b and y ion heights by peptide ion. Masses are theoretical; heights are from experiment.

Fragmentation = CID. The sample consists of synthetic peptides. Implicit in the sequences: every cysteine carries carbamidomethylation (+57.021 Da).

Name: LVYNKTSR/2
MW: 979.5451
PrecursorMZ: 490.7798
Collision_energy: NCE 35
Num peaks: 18
175.119 17 y1
213.160 17 b2
246.150 2 y4++
262.151 5 y2
303.172 5 y5++
360.208 3 b6++
363.199 22 y3
376.223 21 b3
384.704 100 y6++
434.238 42 y7++
490.266 1 b4
491.294 1 y4
605.337 23 y5
618.361 9 b5
719.409 6 b6
768.400 78 y6
806.441 14 b7
867.468 2 y7

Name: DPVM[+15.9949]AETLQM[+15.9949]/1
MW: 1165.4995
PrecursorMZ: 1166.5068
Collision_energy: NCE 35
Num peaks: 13
407.196 1 y3
459.191 3 b4
508.244 4 y4
530.228 6 b5
637.286 2 y5
659.271 21 b6
708.323 4 y6
760.318 25 b7
855.359 55 y7
873.402 100 b8
954.427 2 y8
1001.461 66 b9
1051.480 3 y9

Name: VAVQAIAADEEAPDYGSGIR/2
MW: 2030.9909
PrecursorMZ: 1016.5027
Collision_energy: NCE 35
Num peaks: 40
288.203 1 y2
345.224 1 y3
398.240 1 b4
432.257 1 y4
469.277 2 b5
489.278 10 y5
582.361 6 b6
597.275 1 y11++
652.341 7 y6
653.398 9 b7
690.307 1 y13++
724.435 8 b8
725.826 3 y14++
767.368 2 y7
782.368 1 y15++
839.462 6 b9
864.421 100 y8
881.916 3 y17++
931.450 1 y18++
935.458 35 y9
966.969 1 y19++
968.505 7 b10
1064.501 11 y10
1097.547 19 b11
1168.584 44 b12
1193.543 9 y11
1265.637 1 b13
1308.570 19 y12
1379.607 16 y13
1380.664 13 b14
1450.645 18 y14
1543.728 6 b15
1563.729 4 y15
1600.749 1 b16
1634.766 2 y16
1687.781 1 b17
1744.802 1 b18
1762.824 1 y17
1857.886 2 b19
1861.893 1 y18

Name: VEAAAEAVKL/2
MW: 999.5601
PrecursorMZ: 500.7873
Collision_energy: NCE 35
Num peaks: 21
229.118 43 b2
260.197 46 y2
280.176 1 y5++
300.155 14 b3
351.213 1 y7++
359.265 5 y3
371.193 11 b4
386.732 2 y8++
430.302 6 y4
435.240 25 b9++
442.230 9 b5
451.253 2 y9++
559.345 12 y5
571.272 13 b6
630.382 18 y6
642.309 10 b7
701.419 18 y7
741.378 87 b8
772.456 100 y8
869.473 21 b9
901.499 5 y9

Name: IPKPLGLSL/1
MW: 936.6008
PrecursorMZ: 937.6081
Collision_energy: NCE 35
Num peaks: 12
332.218 1 y3
339.239 3 b3
389.239 1 y4
436.292 2 b4
502.324 2 y5
549.376 12 b5
599.376 100 y6
606.397 23 b6
719.481 78 b7
727.471 68 y7
806.513 39 b8
824.524 30 y8

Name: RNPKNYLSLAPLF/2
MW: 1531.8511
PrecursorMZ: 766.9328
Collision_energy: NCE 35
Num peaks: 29
271.151 2 b2
279.170 2 y2
368.204 1 b3
376.223 29 y3
387.206 1 b6++
447.260 7 y4
487.264 1 b8++
496.299 3 b4
543.806 1 b9++
560.344 1 y5
579.325 7 b10++
583.334 2 y10++
610.342 4 b5
627.851 7 b11++
631.861 1 y11++
647.376 1 y6
684.393 21 b12++
773.405 1 b6
886.489 10 b7
923.524 1 y8
973.521 4 b8
1037.567 1 y9
1086.605 19 b9
1157.643 100 b10
1165.662 1 y10
1254.695 1 b11
1262.714 2 y11
1367.779 1 b12
1376.757 1 y12

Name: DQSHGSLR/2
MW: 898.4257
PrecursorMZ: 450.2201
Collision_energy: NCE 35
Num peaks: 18
175.119 9 y1
244.093 21 b2
263.106 1 b5++
285.161 23 y5++
288.203 4 y2
328.677 39 y6++
331.125 10 b3
363.164 2 b7++
375.235 15 y3
392.707 37 y7++
432.257 100 y4
468.184 11 b4
525.205 4 b5
569.315 38 y5
612.237 3 b6
656.347 70 y6
725.321 6 b7
784.406 1 y7

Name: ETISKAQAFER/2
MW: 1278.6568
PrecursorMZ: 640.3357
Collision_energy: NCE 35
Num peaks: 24
231.098 2 b2
280.158 4 b5++
304.162 7 y2
344.182 3 b3
361.185 1 y6++
415.224 3 b8++
425.233 14 y7++
431.214 9 b4
451.230 17 y3
468.749 61 y8++
522.267 33 y4
525.291 28 y9++
553.280 6 b10++
559.309 12 b5
575.814 34 y10++
650.326 27 y5
721.363 100 y6
758.404 9 b7
829.441 5 b8
849.458 27 y7
936.490 49 y8
976.510 4 b9
1049.574 8 y9
1105.552 13 b10

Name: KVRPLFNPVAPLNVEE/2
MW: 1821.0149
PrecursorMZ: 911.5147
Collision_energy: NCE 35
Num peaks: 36
277.103 1 y2
376.171 1 y3
384.272 4 b3
481.325 1 b4
490.214 2 y4
526.324 1 b9++
561.843 2 b10++
594.409 2 b5
603.298 1 y5
610.369 1 b11++
666.911 2 b12++
700.351 59 y6
723.933 12 b13++
741.477 7 b6
771.388 25 y7
773.467 49 b14++
797.933 1 y14++
837.988 45 b15++
847.467 6 y15++
855.520 20 b7
870.457 1 y8
952.573 1 b8
967.509 13 y9
1051.641 33 b9
1081.552 3 y10
1122.678 100 b10
1219.731 1 b11
1228.621 1 y11
1332.815 6 b12
1341.705 1 y12
1438.758 6 y13
1446.858 2 b13
1545.926 1 b14
1594.859 2 y14
1674.969 1 b15
1693.927 1 y15

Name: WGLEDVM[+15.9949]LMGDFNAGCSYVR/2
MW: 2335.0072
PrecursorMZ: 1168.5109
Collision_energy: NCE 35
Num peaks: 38
357.192 2 b3
437.251 3 y3
486.235 5 b4
524.283 9 y4
601.262 10 b5
623.269 2 y11++
684.313 16 y5
700.330 11 b6
741.335 39 y6
745.332 2 y13++
812.372 27 y7
818.849 4 y14++
847.365 8 b7
868.384 4 y15++
925.897 4 y16++
926.415 35 y8
960.450 10 b8
990.418 10 y17++
1046.960 4 y18++
1073.483 50 y9
1075.471 11 y19++
1091.490 22 b9
1148.511 9 b10
1188.510 17 y10
1245.532 100 y11
1263.538 20 b11
1376.572 18 y12
1410.607 11 b12
1489.656 19 y13
1524.650 10 b13
1595.687 11 b14
1636.692 43 y14
1652.708 4 b15
1735.760 15 y15
1812.739 3 b16
1850.787 10 y16
1899.771 3 b17
1979.830 2 y17